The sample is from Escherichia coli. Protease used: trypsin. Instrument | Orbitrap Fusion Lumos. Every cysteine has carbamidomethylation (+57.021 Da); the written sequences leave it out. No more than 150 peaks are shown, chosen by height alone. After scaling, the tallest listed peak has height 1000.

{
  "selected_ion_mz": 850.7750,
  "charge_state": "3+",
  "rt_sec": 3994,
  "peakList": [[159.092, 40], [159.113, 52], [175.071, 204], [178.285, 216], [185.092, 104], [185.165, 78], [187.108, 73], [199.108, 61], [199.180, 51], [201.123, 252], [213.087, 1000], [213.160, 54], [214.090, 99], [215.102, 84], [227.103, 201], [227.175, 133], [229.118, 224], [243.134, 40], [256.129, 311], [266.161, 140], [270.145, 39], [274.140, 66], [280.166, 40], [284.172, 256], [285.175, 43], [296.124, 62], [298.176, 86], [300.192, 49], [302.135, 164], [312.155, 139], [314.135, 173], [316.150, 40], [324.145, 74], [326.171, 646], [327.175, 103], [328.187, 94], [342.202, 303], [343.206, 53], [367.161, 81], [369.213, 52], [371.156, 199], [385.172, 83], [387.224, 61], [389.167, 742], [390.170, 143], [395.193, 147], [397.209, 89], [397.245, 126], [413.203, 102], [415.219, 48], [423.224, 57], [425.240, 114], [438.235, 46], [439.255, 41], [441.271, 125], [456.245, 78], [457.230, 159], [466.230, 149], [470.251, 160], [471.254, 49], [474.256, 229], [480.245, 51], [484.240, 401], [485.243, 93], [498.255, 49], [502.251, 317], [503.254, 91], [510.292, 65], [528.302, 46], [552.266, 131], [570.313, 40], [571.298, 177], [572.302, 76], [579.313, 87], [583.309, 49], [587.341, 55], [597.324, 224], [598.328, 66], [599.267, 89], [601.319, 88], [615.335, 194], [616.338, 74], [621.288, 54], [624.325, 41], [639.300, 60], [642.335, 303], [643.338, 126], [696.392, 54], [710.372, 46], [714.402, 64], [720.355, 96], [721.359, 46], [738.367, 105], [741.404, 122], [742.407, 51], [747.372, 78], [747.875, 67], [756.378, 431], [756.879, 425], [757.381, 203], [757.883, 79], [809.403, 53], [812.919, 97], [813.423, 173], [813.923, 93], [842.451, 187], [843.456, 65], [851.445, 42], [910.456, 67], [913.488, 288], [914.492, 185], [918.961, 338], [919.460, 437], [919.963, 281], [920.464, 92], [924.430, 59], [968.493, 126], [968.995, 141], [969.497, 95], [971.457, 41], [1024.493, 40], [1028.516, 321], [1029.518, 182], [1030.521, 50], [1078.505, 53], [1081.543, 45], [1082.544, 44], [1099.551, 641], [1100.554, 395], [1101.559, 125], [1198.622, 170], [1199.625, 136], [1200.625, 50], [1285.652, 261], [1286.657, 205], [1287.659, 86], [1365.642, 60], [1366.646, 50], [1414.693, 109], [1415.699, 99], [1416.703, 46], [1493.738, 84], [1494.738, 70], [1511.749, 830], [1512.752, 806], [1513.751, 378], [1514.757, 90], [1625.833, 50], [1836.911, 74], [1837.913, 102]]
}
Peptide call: SSVDILVPDLPESVADATVATWHK
Assignment confidence: almost certain, 99%
Next best: none
Elemental formula: C114H180N28O38
Calculated mass: 2549.3013 Da
Precursor error: +0.7 ppm
Share of listed intensity explained: 87%
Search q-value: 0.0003
Protein's organism: Escherichia coli
Neutral mass: 2549.303 Da
Fragment annotation: 159.092 [imm(W)] | 159.113 [internal SV-CO] | 175.071 [b(2)] | 185.092 [internal PD-CO] | 185.165 [internal LV-CO] | 187.108 [internal SV] | 199.108 [internal PE-CO] | 199.180 [internal IL-CO] | 201.123 [internal TV] | 213.087 [internal PD] | 213.160 [internal LV] | 214.090 [internal PD isotope] | 215.102 [internal VD] | 227.103 [internal PE] | 227.175 [internal IL] | 229.118 [internal DI] | 256.129 [b(3)-H2O] | 266.161 [y(2)-H2O] | 274.140 [b(3)] | 284.172 [y(2)] | 285.175 [y(2) isotope] | 296.124 [internal PES-H2O] | 302.135 [internal SVD] | 312.155 [internal VPD] | 314.135 [internal PES] | 316.150 [internal ESV] | 324.145 [internal WH] | 326.171 [internal PDL] | 327.175 [internal PDL isotope] | 328.187 [internal VDI] | 342.202 [internal DIL] | 343.206 [internal DIL isotope] | 371.156 [b(4)-H2O] | 389.167 [b(4)] | 390.170 [b(4) isotope] | 413.203 [internal PESV] | 415.219 [internal SVDI] | 423.224 [internal PDLP] | 425.240 [internal LVPD] | 441.271 [internal VDIL] | 470.251 [y(3)] | 471.254 [y(3) isotope] | 474.256 [a(5)] | 484.240 [b(5)-H2O] | 485.243 [b(5)-H2O isotope] | 502.251 [b(5)] | 503.254 [b(5) isotope] | 552.266 [internal PDLPE] | 571.298 [y(4)] | 572.302 [y(4) isotope] | 587.341 [a(6)] | 597.324 [b(6)-H2O] | 598.328 [b(6)-H2O isotope] | 599.267 [internal PESVAD] | 615.335 [b(6)] | 616.338 [b(6) isotope] | 624.325 [y(5)-H2O] | 639.300 [internal PDLPES] | 642.335 [y(5)] | 643.338 [y(5) isotope] | 696.392 [b(7)-H2O] | 714.402 [b(7)] | 741.404 [y(6)] | 742.407 [y(6) isotope] | 747.372 [y(14)-H2O++] | 747.875 [y(14)-H2O++ isotope] | 756.378 [y(14)++] | 756.879 [y(14)++ isotope] | 757.381 [y(14)++ 2nd isotope] | 757.883 [y(14)++ 3rd isotope] | 812.919 [y(15)++] | 813.423 [y(15)++ isotope] | 813.923 [y(15)++ 2nd isotope] | 842.451 [y(7)] | 843.456 [y(7) isotope] | 913.488 [y(8)] | 914.492 [y(8) isotope] | 918.961 [y(17)++] | 919.460 [y(17)++ isotope] | 919.963 [y(17)++ 2nd isotope] | 920.464 [y(17)++ 3rd isotope] | 968.493 [y(18)++] | 968.995 [y(18)++ isotope] | 969.497 [y(18)++ 2nd isotope] | 1028.516 [y(9)] | 1029.518 [y(9) isotope] | 1030.521 [y(9) 2nd isotope] | 1081.543 [y(10)-H2O] | 1082.544 [y(10)-H2O isotope] | 1099.551 [y(10)] | 1100.554 [y(10) isotope] | 1101.559 [y(10) 2nd isotope] | 1198.622 [y(11)] | 1199.625 [y(11) isotope] | 1200.625 [y(11) 2nd isotope] | 1285.652 [y(12)] | 1286.657 [y(12) isotope] | 1287.659 [y(12) 2nd isotope] | 1414.693 [y(13)] | 1415.699 [y(13) isotope] | 1416.703 [y(13) 2nd isotope] | 1493.738 [y(14)-H2O] | 1494.738 [y(14)-H2O isotope] | 1511.749 [y(14)] | 1512.752 [y(14) isotope] | 1513.751 [y(14) 2nd isotope] | 1514.757 [y(14) 3rd isotope] | 1836.911 [y(17)] | 1837.913 [y(17) isotope]